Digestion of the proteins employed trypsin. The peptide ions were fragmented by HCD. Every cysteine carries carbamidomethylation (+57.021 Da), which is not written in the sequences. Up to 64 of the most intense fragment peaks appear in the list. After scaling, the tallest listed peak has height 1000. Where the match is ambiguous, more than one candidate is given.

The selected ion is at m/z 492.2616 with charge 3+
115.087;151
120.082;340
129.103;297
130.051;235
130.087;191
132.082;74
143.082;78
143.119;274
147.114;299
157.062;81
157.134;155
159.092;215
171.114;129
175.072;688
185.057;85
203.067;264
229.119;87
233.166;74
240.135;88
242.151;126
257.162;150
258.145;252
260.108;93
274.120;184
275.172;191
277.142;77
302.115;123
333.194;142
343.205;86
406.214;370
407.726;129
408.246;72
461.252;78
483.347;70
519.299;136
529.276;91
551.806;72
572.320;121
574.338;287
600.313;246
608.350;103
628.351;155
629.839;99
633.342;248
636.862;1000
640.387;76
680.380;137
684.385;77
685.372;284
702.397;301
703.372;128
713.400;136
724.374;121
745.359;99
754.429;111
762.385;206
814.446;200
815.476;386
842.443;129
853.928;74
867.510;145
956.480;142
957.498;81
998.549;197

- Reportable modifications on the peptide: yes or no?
  No, there is none to report.

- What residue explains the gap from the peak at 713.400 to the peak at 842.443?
  A gap of 129.043 fits glutamate (E), residue mass 129.043.

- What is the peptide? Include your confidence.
  DSGLRAIENLMQK - 99%

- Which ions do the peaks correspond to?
  - 129.10: y1-H2O
- 130.09: y1-NH3
- 143.12: int GL-CO
- 147.11: y1
- 171.11: int GL
- 175.07: a2
- 185.06: b2-H2O
- 203.07: b2
- 257.16: y2-H2O
- 258.15: y2-NH3
- 260.11: int MQ
- 275.17: y2
- 406.21: y3
- 519.30: y4
- 529.28: b5
- 551.81: y9 2+
- 572.32: a6
- 600.31: b6
- 608.35: y10 2+
- 628.35: y11-NH3 2+
- 633.34: y5
- 636.86: y11 2+
- 680.38: y12 2+
- 713.40: b7
- 745.36: y6-NH3
- 762.39: y6
- 814.45: a8
- 842.44: b8
- 956.48: b9